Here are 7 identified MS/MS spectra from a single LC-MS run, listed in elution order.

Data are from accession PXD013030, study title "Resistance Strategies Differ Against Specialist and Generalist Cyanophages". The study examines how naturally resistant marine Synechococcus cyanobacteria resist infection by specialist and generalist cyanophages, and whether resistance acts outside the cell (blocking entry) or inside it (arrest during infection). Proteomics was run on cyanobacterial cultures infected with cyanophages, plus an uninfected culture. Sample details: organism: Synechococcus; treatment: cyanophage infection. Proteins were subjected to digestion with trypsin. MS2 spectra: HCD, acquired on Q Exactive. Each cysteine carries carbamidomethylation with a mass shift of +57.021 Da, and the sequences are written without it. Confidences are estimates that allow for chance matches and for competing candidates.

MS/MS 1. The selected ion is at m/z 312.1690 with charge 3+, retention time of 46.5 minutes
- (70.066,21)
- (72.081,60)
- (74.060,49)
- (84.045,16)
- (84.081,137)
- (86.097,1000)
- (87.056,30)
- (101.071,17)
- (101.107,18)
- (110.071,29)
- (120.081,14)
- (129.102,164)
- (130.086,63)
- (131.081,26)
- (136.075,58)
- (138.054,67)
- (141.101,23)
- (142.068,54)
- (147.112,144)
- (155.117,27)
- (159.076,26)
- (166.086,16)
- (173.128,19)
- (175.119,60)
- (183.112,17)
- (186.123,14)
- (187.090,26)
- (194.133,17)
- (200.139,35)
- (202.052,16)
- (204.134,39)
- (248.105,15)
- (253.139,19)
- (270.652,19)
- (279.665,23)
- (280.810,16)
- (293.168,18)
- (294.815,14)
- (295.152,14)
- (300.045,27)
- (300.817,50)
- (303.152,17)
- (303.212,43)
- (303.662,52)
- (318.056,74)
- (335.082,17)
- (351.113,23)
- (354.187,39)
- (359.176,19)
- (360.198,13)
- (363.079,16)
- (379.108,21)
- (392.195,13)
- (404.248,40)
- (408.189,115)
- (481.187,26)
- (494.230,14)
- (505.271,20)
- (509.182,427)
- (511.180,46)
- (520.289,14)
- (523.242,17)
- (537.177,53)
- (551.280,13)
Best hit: NLTTSDKR
Posterior probability: 98%
Other contenders: none in contention
Fragment matches: [(175.119, "y1"), (303.212, "y2"), (505.271, "y4"), (253.139, "y4²⁺"), (303.662, "y5²⁺"), (354.187, "y6²⁺"), (295.152, "y5-NH3²⁺"), (87.056, "a1"), (200.139, "a2"), (74.060, "imm(T)"), (84.081, "imm(K-NH3)"), (86.097, "imm(L/I)"), (101.107, "imm(K)")]

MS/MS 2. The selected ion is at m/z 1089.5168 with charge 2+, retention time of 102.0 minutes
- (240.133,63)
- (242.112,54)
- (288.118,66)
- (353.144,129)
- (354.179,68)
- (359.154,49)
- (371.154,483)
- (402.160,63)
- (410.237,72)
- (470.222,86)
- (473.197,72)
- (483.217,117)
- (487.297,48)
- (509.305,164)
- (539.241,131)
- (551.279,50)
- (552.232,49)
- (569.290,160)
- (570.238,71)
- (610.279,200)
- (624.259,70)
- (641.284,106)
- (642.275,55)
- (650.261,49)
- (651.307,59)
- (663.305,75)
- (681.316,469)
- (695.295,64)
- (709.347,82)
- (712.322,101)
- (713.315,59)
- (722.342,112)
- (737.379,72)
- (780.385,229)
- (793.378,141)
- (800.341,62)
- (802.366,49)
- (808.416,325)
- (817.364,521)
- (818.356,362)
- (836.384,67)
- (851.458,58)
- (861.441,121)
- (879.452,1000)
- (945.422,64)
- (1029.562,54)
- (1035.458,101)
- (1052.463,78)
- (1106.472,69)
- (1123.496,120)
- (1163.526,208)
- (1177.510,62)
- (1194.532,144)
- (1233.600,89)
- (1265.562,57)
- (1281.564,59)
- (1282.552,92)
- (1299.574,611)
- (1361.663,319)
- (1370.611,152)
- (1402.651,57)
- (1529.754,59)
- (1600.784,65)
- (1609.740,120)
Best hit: VVPGSEPAAAPQEQPAANSEAAS
Posterior probability: 90%
Other contenders: none in contention
Fragment matches: [(817.364, "y9"), (945.422, "y10"), (1299.574, "y13"), (1370.611, "y14"), (1609.740, "y17"), (569.290, "b6"), (737.379, "b8"), (808.416, "b9"), (879.452, "b10"), (1233.600, "b13"), (1361.663, "b14"), (1529.754, "b16"), (1600.784, "b17"), (359.154, "y4-H2O"), (800.341, "y9-NH3"), (1281.564, "y13-H2O"), (1282.552, "y13-NH3"), (551.279, "b6-H2O"), (861.441, "b10-H2O"), (851.458, "a10"), (240.133, "int PAA"), (242.112, "int PGS"), (288.118, "int SEA"), (371.154, "int PGSE"), (402.160, "int ANSE"), (483.217, "int PQEQ"), (539.241, "int PGSEPA"), (651.307, "int PQEQPA")]

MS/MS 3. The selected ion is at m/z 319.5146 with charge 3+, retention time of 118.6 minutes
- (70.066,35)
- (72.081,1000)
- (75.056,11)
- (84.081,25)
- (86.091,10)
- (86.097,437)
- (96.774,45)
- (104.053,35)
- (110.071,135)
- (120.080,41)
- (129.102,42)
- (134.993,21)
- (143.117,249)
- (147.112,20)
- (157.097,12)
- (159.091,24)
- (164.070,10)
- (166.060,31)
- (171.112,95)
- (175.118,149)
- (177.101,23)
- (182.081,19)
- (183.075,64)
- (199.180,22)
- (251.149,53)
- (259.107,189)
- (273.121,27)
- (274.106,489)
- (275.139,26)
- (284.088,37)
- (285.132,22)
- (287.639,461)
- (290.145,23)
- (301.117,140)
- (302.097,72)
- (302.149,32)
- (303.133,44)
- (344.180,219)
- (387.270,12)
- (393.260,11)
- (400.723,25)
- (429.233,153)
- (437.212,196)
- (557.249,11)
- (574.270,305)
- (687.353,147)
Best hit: VGIIHFDR
Posterior probability: 99%
Other contenders: none in contention
Fragment matches: [(175.118, "y1"), (290.145, "y2"), (437.212, "y3"), (574.270, "y4"), (287.639, "y4²⁺"), (687.353, "y5"), (344.180, "y5²⁺"), (400.723, "y6²⁺"), (429.233, "y7²⁺"), (157.097, "b2"), (273.121, "y2-NH3"), (557.249, "y4-NH3"), (129.102, "a2"), (143.117, "int GI-CO"), (171.112, "int GI"), (251.149, "int IH"), (285.132, "int HF"), (72.081, "imm(V)"), (86.097, "imm(L/I)"), (110.071, "imm(H)"), (120.080, "imm(F)")]

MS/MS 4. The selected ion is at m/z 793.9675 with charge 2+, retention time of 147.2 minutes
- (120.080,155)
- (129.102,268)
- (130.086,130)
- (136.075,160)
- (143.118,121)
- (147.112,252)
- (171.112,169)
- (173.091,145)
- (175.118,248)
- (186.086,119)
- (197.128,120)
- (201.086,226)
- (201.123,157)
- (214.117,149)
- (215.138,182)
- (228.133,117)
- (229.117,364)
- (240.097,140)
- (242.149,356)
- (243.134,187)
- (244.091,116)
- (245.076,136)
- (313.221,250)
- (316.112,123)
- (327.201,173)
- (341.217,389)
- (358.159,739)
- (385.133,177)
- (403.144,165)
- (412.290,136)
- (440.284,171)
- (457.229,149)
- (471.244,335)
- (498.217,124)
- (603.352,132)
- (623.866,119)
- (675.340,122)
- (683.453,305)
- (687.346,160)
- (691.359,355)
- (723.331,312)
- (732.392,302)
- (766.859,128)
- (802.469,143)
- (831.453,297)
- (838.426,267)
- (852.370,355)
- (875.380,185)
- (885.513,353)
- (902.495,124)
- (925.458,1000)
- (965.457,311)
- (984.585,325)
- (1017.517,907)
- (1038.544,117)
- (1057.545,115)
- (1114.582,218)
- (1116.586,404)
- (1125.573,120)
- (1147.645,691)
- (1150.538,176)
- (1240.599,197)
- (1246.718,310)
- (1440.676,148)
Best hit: LGAVVYVSDIRPAVK
Posterior probability: 98%
Other contenders: none in contention
Fragment matches: [(147.112, "y1"), (683.453, "y6"), (885.513, "y8"), (984.585, "y9"), (1147.645, "y10"), (1246.718, "y11"), (623.866, "y11²⁺"), (171.112, "b2"), (242.149, "b3"), (341.217, "b4"), (440.284, "b5"), (603.352, "b6"), (129.102, "y1-H2O"), (130.086, "y1-NH3"), (143.118, "a2"), (313.221, "a4"), (412.290, "a5"), (228.133, "int GAV"), (327.201, "int GAVV"), (136.075, "imm(Y)")]

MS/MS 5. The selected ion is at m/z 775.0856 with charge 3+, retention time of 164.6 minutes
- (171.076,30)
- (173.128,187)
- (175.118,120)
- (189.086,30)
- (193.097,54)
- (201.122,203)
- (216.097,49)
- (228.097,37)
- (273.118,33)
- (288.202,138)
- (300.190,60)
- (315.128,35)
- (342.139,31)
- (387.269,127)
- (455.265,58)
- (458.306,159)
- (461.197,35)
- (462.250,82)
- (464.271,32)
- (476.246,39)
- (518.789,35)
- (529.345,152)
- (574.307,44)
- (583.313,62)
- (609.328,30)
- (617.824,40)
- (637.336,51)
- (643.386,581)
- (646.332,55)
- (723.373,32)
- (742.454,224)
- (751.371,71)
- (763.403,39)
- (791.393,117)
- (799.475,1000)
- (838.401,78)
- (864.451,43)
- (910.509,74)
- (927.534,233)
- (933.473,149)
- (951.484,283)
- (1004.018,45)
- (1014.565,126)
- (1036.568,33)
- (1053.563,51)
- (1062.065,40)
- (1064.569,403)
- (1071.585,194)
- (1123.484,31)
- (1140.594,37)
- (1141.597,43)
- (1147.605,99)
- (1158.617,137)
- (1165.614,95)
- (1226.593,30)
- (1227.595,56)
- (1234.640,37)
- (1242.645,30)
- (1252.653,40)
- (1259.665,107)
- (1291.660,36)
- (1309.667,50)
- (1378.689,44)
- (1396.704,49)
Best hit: SLVQEGHSLITSGSQGVNAAVIR
Posterior probability: 99%
Other contenders: none in contention
Fragment matches: [(175.118, "y1"), (288.202, "y2"), (387.269, "y3"), (458.306, "y4"), (529.345, "y5"), (643.386, "y6"), (742.454, "y7"), (799.475, "y8"), (927.534, "y9"), (464.271, "y9²⁺"), (1014.565, "y10"), (1071.585, "y11"), (1158.617, "y12"), (1259.665, "y13"), (1062.065, "y21²⁺"), (201.122, "b2"), (300.190, "b3"), (751.371, "b7"), (838.401, "b8"), (951.484, "b9"), (476.246, "b9²⁺"), (1064.569, "b10"), (1165.614, "b11"), (583.313, "b11²⁺"), (1252.653, "b12"), (1309.667, "b13"), (1396.704, "b14"), (791.393, "b16²⁺"), (933.473, "b19²⁺"), (910.509, "y9-NH3"), (1141.597, "y12-NH3"), (1242.645, "y13-NH3"), (1004.018, "y20-NH3²⁺"), (1147.605, "b11-H2O"), (574.307, "b11-H2O²⁺"), (1234.640, "b12-H2O"), (617.824, "b12-H2O²⁺"), (1291.660, "b13-H2O"), (646.332, "b13-H2O²⁺"), (1378.689, "b14-H2O"), (173.128, "a2"), (723.373, "a7"), (1036.568, "a10"), (171.076, "int TS-H2O"), (189.086, "int TS"), (216.097, "int SQ"), (273.118, "int GSQ"), (315.128, "int QEG")]

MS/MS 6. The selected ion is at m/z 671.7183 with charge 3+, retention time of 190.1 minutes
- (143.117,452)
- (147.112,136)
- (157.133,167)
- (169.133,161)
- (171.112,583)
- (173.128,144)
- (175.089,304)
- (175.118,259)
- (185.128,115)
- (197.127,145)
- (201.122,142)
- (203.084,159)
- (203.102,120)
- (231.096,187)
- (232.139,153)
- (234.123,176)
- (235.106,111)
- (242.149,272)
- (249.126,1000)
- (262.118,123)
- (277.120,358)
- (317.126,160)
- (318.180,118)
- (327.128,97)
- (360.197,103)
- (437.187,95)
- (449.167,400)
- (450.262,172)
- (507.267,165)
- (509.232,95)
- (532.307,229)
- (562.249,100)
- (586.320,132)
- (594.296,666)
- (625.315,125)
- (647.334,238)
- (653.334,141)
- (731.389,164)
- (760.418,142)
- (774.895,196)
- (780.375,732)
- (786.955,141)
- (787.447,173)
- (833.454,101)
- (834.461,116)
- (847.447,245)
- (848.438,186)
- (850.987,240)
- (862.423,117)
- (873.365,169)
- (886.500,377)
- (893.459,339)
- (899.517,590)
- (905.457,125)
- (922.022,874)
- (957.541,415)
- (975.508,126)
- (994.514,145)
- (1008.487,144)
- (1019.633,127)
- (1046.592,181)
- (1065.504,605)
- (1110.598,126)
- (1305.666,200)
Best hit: VAAAQIRPVLFSLDGSLQK
Posterior probability: 99%
Other contenders: none in contention
Fragment matches: [(147.112, "y1"), (532.307, "y5"), (647.334, "y6"), (760.418, "y7"), (847.447, "y8"), (994.514, "y9"), (786.955, "y14²⁺"), (850.987, "y15²⁺"), (886.500, "y16²⁺"), (922.022, "y17²⁺"), (957.541, "y18²⁺"), (171.112, "b2"), (242.149, "b3"), (1019.633, "b10"), (143.117, "a2")]

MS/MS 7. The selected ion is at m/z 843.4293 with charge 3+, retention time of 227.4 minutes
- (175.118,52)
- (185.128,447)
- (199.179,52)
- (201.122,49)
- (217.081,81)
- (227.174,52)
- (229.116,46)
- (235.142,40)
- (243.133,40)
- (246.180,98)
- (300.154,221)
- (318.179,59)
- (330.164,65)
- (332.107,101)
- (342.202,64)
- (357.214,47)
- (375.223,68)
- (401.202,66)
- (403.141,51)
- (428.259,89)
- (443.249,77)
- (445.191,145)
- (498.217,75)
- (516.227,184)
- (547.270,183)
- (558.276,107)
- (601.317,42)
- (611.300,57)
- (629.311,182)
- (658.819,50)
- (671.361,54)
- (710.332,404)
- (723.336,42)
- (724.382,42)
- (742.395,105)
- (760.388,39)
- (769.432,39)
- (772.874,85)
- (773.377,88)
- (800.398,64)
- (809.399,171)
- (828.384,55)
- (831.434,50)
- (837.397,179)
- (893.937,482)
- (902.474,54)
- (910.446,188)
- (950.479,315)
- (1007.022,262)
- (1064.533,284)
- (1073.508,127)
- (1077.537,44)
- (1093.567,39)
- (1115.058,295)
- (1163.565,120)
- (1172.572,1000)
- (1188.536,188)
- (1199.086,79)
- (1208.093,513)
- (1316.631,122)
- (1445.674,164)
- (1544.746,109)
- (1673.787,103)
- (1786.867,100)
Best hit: LADTDLILEVEKDYTVYGDEVK
Posterior probability: 99%
Other contenders: none in contention
Fragment matches: [(246.180, "y2"), (375.223, "y3"), (547.270, "y5"), (710.332, "y6"), (809.399, "y7"), (910.446, "y8"), (1073.508, "y9"), (1188.536, "y10"), (1316.631, "y11"), (658.819, "y11²⁺"), (1445.674, "y12"), (723.336, "y12²⁺"), (1544.746, "y13"), (772.874, "y13²⁺"), (1673.787, "y14"), (837.397, "y14²⁺"), (1786.867, "y15"), (893.937, "y15²⁺"), (950.479, "y16²⁺"), (1007.022, "y17²⁺"), (1064.533, "y18²⁺"), (1115.058, "y19²⁺"), (1172.572, "y20²⁺"), (1208.093, "y21²⁺"), (185.128, "b2"), (300.154, "b3"), (401.202, "b4"), (516.227, "b5"), (629.311, "b6"), (742.395, "b7"), (357.214, "y3-H2O"), (828.384, "y14-H2O²⁺"), (1163.565, "y20-H2O²⁺"), (1199.086, "y21-H2O²⁺"), (498.217, "b5-H2O"), (611.300, "b6-H2O"), (724.382, "b7-H2O"), (601.317, "a6"), (199.179, "int LI-CO"), (201.122, "int TV"), (217.081, "int DT"), (227.174, "int LI"), (229.116, "int DL"), (243.133, "int LE"), (330.164, "int TDL"), (332.107, "int DTD"), (342.202, "int DLI"), (403.141, "int ADTD"), (443.249, "int TDLI"), (445.191, "int DTDL"), (773.377, "y13²⁺ 13C")]